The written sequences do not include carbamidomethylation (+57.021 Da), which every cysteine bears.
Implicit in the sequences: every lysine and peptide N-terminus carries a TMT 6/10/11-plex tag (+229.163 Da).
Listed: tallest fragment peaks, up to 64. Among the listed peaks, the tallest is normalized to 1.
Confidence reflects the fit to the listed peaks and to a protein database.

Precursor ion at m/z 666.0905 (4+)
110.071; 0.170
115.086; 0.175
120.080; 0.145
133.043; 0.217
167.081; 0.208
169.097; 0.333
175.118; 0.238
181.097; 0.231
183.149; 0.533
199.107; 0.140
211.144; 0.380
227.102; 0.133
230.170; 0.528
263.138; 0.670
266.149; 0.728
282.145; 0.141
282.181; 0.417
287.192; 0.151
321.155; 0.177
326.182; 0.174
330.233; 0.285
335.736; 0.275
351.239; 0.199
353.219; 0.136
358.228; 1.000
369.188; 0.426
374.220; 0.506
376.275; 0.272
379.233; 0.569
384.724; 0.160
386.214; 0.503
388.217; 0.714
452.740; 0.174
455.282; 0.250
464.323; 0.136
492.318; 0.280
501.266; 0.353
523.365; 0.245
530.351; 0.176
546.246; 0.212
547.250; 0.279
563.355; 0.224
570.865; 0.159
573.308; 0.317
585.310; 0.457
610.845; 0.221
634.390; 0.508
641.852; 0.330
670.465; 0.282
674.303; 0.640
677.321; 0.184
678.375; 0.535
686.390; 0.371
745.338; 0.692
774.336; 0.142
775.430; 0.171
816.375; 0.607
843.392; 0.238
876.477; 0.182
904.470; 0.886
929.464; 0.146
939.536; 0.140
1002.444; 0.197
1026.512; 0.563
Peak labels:
b2	358.228
b8-H3PO4	904.470
int APP	266.149
y8	745.338
y7	674.303
y9	816.375
int PPAL	379.233
y11	1026.512
b6-H3PO4	678.375
cleaved tag	230.170
y4	386.214
y4-NH3	369.188
int PAL	282.181
a2	330.233
int PPALL	492.318
b3	455.282
y1	175.118
int PPALLA	563.355
imm(C(cam))	133.043
y5	546.246
b8	1002.444
b7-H3PO4	775.430
b1	287.192
y10	929.464
int LAAP	353.219
Top candidate: GAPPGS(+79.97)PEPPALLAAPLAAGACPGGR (prob. 99%)
Chemical formula: C111[13C]4H187N31[15N]O36PS | Monoisotopic mass: 2660.3349 Da | Mass error: -0.7 ppm | Cleavages seen: 12 of 25 | Source protein: Microtubule cross-linking factor 1 (MTCL1, Q9Y4B5) | Residues: 258-283 | Organism: Homo sapiens | Precursor neutral mass: 2660.333 Da | Order not shown by the fragments: P4-E8, P9-A15, G20-A21, P23-G25

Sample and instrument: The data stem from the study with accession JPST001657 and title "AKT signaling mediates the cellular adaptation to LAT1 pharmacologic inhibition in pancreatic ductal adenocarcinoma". The sample comes from Homo sapiens. Digestion: trypsin. Instrument = Q Exactive.